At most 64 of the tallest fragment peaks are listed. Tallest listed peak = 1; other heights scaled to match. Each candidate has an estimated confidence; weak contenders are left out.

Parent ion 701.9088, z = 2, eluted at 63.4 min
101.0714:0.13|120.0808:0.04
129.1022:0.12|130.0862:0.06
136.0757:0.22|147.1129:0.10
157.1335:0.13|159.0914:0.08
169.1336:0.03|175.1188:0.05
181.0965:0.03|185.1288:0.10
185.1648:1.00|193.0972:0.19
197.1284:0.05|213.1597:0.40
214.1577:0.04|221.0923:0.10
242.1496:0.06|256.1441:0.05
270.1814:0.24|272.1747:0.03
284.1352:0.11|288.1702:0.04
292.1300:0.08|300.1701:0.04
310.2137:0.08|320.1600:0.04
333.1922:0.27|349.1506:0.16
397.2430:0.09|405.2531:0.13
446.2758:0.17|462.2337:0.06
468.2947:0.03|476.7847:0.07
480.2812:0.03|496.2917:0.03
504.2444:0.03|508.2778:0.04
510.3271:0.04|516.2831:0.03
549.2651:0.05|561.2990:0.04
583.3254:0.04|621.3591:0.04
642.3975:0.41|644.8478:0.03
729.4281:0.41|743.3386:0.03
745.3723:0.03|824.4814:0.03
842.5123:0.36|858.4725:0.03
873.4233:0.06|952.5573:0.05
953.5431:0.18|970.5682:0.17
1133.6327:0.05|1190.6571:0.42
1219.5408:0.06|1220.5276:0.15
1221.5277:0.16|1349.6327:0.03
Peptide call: LVGYQLSPVLWK (99%)
Modifications: none
Precursor mass error: +0.7 ppm
Explained intensity: 79%
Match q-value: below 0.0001
Measured neutral mass: 1401.803 Da
Order taken from the database: L1-V2
Annotated peaks:
101.0714,Imm-Q
129.1022,y1-H2O
130.0862,y1-NH3
136.0757,Imm-Y
147.1129,y1
159.0914,Imm-W
169.1336,int(PV-CO)
185.1648,a2
193.0972,int(GY-CO)
197.1284,int(PV)
213.1597,b2
221.0923,int(GY)
242.1496,int(QL)
270.1814,b3
272.1747,int(LW-CO)
292.1300,int(YQ)
300.1701,int(LW)
310.2137,int(PVL)
320.1600,int(VGY)
333.1922,y2
349.1506,int(GYQ)
397.2430,int(LSPV)
446.2758,y3
462.2337,int(GYQL)
476.7847,y8-H2O^2+
496.2917,int(PVLW)
561.2990,b5
642.3975,y5
729.4281,y6
842.5123,y7
858.4725,b8
952.5573,y8-H2O
953.5431,y8-NH3
970.5682,y8
1133.6327,y9
1190.6571,y10

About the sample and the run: This sample is of Maribacter sp. MAR_2009_72 origin. Recorded for this sample: strain: MAR_2009_72 (DSM 29384); material: cells; medium: HaHa_100V with 0.3 g/L casamino acids; treatment: galactose; dose: 2 g/L; time: harvest at OD600 0.25. The protease here was trypsin. Which instrument and fragmentation? Q Exactive HF and HCD.